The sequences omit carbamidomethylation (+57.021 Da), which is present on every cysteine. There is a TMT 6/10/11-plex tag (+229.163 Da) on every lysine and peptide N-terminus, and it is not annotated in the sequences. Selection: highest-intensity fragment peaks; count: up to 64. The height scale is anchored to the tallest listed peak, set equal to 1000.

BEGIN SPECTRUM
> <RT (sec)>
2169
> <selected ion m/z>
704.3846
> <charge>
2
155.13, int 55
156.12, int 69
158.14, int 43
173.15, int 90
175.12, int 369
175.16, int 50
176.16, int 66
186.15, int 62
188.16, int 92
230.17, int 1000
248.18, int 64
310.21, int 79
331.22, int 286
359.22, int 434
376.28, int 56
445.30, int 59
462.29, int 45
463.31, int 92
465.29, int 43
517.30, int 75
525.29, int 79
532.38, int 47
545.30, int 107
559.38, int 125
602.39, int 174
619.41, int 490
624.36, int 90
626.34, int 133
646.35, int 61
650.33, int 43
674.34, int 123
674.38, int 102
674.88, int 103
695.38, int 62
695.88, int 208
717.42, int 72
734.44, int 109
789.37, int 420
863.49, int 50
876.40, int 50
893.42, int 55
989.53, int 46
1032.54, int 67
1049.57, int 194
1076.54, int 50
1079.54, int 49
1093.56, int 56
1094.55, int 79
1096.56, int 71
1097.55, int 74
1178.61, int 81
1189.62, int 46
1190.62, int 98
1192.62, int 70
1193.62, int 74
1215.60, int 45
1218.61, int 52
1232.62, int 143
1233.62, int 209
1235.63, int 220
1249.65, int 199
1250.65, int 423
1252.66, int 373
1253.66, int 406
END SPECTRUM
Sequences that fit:
1) EWEDSKR [secure, 99%]
Error: -0.9 ppm
Backbone bonds with an ion: 6 of 6
Source protein: Chromogranin-A (CHGA, P10645)
Residues: 335-341
Neutral mass: 1406.755 Da
Residues the ladder does not order: none
Peak annotations: 175.12 (y_1), 532.38 (y_2), 619.41 (y_3), 734.44 (y_4), 863.49 (y_5), 1049.57 (y_6), 525.29 (y_6++), 359.22 (b_1), 545.30 (b_2), 674.34 (b_3), 789.37 (b_4), 876.40 (b_5), 602.39 (y_3-NH3), 717.42 (y_4-NH3), 1032.54 (y_6-NH3), 331.22 (a_1), 517.30 (a_2), 646.35 (a_3), 695.38 (prec-H2O++), 695.88 (prec-NH3++), 230.17 (intact tag)

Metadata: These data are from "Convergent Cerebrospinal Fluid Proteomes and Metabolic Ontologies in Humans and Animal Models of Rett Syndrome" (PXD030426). Species in the dataset: Homo sapiens and Rattus norvegicus. Protease: trypsin. Instrument used: Orbitrap Fusion Lumos. Fragmentation used: HCD.